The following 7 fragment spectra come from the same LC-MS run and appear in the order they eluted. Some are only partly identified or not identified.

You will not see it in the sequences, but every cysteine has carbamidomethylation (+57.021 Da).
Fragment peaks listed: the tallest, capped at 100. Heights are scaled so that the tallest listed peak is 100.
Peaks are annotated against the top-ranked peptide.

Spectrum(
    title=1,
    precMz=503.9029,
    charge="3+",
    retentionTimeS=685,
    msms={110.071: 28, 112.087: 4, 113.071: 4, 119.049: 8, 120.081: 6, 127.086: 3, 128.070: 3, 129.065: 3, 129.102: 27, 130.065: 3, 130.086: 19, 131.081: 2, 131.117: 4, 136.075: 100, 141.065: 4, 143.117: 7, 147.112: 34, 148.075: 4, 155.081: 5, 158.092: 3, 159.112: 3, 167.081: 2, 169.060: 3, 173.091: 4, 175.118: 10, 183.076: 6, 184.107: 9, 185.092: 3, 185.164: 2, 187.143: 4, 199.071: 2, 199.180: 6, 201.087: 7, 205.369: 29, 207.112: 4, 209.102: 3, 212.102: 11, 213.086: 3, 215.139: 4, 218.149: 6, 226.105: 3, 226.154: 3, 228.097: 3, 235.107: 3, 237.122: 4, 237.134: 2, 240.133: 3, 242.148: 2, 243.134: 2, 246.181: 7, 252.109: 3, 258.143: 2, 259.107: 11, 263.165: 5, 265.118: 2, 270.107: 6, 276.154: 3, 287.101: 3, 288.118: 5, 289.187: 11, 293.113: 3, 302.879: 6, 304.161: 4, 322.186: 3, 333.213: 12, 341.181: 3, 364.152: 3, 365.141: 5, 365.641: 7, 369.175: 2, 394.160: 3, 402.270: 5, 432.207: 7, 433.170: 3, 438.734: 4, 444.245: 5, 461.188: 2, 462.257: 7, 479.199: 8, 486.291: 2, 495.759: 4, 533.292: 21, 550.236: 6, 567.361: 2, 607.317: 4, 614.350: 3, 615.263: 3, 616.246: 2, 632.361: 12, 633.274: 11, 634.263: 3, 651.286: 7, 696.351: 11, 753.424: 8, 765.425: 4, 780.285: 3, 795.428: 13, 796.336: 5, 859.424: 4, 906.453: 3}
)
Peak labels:
136.075 imm(Y)
147.112 y1+
110.071 imm(H)
129.102 y1-H2O+
533.292 y5+
130.086 y1-NH3+
333.213 y3+
696.351 y6+
633.274 b6-H2O+
479.199 b4+
462.257 y4+
201.087 int(AE)
651.286 b6+
246.181 y2+
550.236 b5+
270.107 int(AES-H2O)
183.076 int(AE-H2O)
288.118 int(AES)
796.336 b7-H2O+
155.081 int(AT-H2O)
444.245 y4-H2O+
173.091 int(AT)
859.424 y7+
207.112 int(YA-CO)
237.122 int(TY-CO)
209.102 int(HA)
252.109 int(NH)
228.097 b2+
235.107 int(YA)
364.152 int(YAE)
634.263 b6-NH3+
258.143 y5-H2O++
461.188 b4-H2O+
265.118 int(TY)
Putative IDs:
1. (ac)-ANNHATYYAESVK [highly likely, 85%]
Elemental formula: C66H96N18O23; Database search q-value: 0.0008

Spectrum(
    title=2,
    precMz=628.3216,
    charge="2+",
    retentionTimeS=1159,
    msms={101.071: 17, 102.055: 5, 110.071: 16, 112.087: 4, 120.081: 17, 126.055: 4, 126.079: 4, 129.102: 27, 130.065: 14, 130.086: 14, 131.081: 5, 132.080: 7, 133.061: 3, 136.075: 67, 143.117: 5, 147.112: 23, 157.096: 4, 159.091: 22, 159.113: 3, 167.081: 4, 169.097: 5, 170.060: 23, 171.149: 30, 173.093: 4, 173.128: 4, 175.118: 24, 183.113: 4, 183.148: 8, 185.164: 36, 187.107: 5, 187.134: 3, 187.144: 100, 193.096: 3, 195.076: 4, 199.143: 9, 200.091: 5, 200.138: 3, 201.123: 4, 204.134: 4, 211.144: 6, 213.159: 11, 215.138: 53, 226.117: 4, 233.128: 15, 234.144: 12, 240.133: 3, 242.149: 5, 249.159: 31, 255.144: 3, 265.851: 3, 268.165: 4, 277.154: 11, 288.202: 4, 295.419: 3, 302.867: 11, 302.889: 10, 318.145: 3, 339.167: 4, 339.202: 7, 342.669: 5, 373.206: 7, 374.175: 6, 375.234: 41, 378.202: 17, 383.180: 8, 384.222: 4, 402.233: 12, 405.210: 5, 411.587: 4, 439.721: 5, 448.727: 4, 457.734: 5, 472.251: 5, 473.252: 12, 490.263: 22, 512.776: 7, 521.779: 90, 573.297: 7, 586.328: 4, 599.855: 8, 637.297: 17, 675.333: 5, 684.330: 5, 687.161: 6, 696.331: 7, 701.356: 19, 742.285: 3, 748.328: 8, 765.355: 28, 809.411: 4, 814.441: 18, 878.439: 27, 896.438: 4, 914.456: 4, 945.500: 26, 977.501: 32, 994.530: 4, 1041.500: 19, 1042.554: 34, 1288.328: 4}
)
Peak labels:
187.144 a2+
136.075 imm(Y)
215.138 b2+
375.234 y3+
977.501 y8-CH4SO+
765.355 y6+
878.439 y7+
175.118 y1+
490.263 y4+
701.356 y6-CH4SO+
1041.500 y8+
814.441 y7-CH4SO+
378.202 b3+
637.297 y5+
101.071 imm(Q)
748.328 y6-NH3+
383.180 y6++
573.297 y5-CH4SO+
374.175 y6-H2O++
439.721 y7++
472.251 y4-H2O+
405.210 int(YLQ)
112.087 imm(R-NH3)
288.202 y2+
Putative IDs:
1. TLYLQM(ox)S(fo)SLR [more likely than not, 75%]
2. TLYLQM(ox)SS(fo)LR [less likely, 15%]
The peaks do not settle the modification site.

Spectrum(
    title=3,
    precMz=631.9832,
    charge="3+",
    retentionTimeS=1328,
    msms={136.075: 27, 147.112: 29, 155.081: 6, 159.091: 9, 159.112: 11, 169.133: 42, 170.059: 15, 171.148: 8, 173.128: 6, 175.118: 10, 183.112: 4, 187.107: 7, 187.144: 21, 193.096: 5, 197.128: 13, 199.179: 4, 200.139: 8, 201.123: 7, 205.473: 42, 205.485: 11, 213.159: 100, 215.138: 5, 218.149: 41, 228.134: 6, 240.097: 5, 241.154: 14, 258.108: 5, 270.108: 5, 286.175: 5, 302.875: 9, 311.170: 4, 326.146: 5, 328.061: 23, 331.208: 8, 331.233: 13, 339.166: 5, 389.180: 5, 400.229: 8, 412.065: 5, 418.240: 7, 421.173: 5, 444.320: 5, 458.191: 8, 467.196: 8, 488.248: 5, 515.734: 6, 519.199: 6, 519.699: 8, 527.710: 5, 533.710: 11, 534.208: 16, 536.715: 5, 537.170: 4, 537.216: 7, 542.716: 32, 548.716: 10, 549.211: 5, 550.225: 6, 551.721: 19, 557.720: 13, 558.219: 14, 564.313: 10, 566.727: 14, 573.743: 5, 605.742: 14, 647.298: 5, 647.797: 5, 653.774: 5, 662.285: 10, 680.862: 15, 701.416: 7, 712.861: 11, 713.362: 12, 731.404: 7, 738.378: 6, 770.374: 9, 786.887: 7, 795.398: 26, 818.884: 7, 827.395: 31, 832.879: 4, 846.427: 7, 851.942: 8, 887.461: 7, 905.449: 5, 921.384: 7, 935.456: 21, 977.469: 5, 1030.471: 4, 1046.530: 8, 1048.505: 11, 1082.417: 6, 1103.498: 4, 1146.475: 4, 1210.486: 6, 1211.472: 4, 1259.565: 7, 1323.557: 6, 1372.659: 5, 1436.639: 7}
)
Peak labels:
213.159 a2+
218.149 y2+
827.395 y13++
147.112 y1+
136.075 imm(Y)
795.398 y13-CH4SO++
680.862 y11-CH4SO++
241.154 b2+
331.233 y3+
713.362 y11++ 13C
712.861 y11++
770.374 y12++
200.139 y2-H2O+
201.123 y2-NH3+
701.416 y6+
818.884 y13-NH3++
738.378 y12-CH4SO++
515.734 b8++
444.320 y4+
421.173 int(QEY)
Putative IDs:
1. (+26)-TLNDM(ox)RQEYEQLIAK [more likely than not, 75%]

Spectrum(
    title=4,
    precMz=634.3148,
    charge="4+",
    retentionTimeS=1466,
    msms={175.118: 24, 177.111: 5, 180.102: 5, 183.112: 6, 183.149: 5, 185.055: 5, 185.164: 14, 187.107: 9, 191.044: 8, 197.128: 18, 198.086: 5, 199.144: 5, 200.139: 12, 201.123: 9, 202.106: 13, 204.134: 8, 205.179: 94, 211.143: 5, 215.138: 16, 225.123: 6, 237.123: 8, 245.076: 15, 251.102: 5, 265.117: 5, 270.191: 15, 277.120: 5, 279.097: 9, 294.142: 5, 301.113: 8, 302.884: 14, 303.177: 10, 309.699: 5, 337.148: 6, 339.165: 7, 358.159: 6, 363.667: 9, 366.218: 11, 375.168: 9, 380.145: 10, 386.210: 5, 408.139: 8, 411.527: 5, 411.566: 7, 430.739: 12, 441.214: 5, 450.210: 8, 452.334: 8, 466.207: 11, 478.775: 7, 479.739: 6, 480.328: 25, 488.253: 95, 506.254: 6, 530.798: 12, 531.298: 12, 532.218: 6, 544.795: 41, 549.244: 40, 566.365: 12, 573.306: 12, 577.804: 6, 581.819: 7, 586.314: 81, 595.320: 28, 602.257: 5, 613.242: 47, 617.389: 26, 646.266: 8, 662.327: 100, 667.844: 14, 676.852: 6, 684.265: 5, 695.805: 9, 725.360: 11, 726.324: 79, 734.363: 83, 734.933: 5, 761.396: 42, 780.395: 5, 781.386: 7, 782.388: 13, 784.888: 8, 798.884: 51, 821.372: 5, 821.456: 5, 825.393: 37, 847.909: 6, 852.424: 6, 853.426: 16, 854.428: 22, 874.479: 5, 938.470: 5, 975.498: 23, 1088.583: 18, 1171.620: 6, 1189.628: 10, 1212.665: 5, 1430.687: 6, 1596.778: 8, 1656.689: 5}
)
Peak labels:
662.327 y5-CH4SO+
488.253 b8++
734.363 b12++
586.314 b10-H2O++
726.324 y5+
798.884 b13++
613.242 y4+
761.396 y6-CH4SO+
544.795 b9++
549.244 y4-CH4SO+
825.393 y6+
595.320 b10++
617.389 b5+
480.328 b4+
175.118 y1+
975.498 b8+
1088.583 b9+
197.128 int(IT-H2O)
215.138 int(IT)
245.076 int(ED)
270.191 b2+
667.844 b11-H2O++
430.739 b7++
366.218 b6++
725.360 b12-H2O++
466.207 y3+
380.145 int(TYD)
1189.628 b10+
303.177 y2+
363.667 y5++
279.097 int(YD)
237.123 int(TY-CO)
452.334 a4+
408.139 int(YDE)
358.159 int(EDI)
479.739 b8-NH3++
676.852 b11++
1171.620 b10-H2O+
251.102 int(YD-CO)
265.117 int(TY)
211.143 int(IP)
874.479 y7-CH4SO+
183.149 int(IP-CO)
938.470 y7+
Putative IDs:
1. RIPIHNEDITYDELVLM(ox)M(diox)QR [highly likely, 90%]
Elemental formula: C108H176N30O36S2; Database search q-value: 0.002

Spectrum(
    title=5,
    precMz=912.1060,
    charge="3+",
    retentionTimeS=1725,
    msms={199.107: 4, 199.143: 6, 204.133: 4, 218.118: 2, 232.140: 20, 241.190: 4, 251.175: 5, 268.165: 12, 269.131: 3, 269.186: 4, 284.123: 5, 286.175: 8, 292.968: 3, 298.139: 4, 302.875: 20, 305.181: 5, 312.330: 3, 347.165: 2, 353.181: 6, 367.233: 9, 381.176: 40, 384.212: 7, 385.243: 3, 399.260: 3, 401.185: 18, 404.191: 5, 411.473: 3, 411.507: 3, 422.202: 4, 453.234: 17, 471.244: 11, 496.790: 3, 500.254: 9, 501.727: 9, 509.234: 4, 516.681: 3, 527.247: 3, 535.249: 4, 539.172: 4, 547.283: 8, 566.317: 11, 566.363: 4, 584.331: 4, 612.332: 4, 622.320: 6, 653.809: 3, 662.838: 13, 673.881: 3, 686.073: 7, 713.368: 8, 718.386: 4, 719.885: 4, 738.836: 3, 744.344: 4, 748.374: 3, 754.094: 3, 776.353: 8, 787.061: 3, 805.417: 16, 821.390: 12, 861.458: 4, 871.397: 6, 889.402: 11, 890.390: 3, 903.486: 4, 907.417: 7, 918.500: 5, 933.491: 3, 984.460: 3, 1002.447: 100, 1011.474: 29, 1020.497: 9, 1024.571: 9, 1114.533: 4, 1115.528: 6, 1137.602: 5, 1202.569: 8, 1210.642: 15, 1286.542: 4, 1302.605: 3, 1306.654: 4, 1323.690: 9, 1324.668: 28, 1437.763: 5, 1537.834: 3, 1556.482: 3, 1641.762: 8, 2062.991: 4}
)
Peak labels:
1002.447 y9+
381.176 int(EPPG)
1011.474 y20++
232.140 y2+
453.234 b4-H2O+
821.390 y16++
566.317 b5-H2O+
471.244 b4+
501.727 y9++
713.368 b6+
1202.569 y11+
547.283 y5+
776.353 y7+
1641.762 y16+
384.212 b3+
1115.528 y10+
284.123 int(PGE)
251.175 b2-H2O+
241.190 a2+
584.331 b5+
269.186 b2+
744.344 y14++
535.249 int(PPGEPG)
527.247 int(PGPSTS)
347.165 y3+
Putative IDs:
1. (ac)-LLDSLEPPGEPGPSTSIPENDTVDGR [highly likely, 85%]
Elemental formula: C116H184N30O46; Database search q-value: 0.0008

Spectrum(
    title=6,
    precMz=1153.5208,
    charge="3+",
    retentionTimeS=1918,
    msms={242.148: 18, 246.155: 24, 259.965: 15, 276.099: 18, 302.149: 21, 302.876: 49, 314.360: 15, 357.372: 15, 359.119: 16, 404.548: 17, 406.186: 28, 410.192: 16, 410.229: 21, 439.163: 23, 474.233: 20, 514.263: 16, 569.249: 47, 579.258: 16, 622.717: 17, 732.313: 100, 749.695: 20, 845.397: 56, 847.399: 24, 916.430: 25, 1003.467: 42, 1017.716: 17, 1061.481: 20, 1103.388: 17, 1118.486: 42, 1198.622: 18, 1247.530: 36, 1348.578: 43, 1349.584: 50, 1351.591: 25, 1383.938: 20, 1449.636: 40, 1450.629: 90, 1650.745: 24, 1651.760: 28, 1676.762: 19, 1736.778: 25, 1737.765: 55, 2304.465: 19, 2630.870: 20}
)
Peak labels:
732.313 y5+
1450.629 y12+ 13C
845.397 y6+
1349.584 y11+ 13C
569.249 y4+
1348.578 y11+
1003.467 y8+
1118.486 y9+
1449.636 y12+
1247.530 y10+
406.186 y3+
1736.778 y15+
916.430 y7+
246.155 y2+
439.163 int(YM(ox)Q)
302.149 b3-H2O+
474.233 b5-H2O+
276.099 int(M(ox)Q)
242.148 int(QL)
Putative IDs:
1. ATFTADTSSNTAYM(ox)QLSSLTTEDSAIYYCAR selected as M+3 [highly likely, 85%]
Elemental formula: C146H223N37O56S2; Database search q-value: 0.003

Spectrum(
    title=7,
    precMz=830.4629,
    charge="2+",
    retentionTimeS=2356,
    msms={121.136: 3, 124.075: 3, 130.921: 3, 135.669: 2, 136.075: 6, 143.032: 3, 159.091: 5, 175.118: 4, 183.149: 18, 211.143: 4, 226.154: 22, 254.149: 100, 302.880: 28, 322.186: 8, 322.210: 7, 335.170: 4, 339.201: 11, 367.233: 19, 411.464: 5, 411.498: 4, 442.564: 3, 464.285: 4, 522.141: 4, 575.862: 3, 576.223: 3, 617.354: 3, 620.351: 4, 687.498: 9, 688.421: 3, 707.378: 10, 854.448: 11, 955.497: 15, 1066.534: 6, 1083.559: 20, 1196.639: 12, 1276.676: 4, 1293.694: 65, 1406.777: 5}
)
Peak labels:
254.149 b2+
1293.694 y11+
226.154 a2+
1083.559 y9+
367.233 b3+
183.149 int(LP-CO)
955.497 y8+
1196.639 y10+
339.201 int(PIQ)
854.448 y7+
707.378 y6+
322.186 y2+
1066.534 y9-NH3+
1406.777 y12+
175.118 y1+
1276.676 y11-NH3+
464.285 b4+
620.351 y5+
211.143 int(LP)
Putative IDs:
1. (+26)-INLPIQTFSALNFR [highly likely, 85%]
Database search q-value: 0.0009

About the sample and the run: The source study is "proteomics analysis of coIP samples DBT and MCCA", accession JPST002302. Material from Mus musculus was analysed. The sample: genotype: wild type; treatment: IgG control pull-down. The digest was prepared with trypsin. The peptide ions were fragmented by HCD; the mass spectrometer was Q Exactive.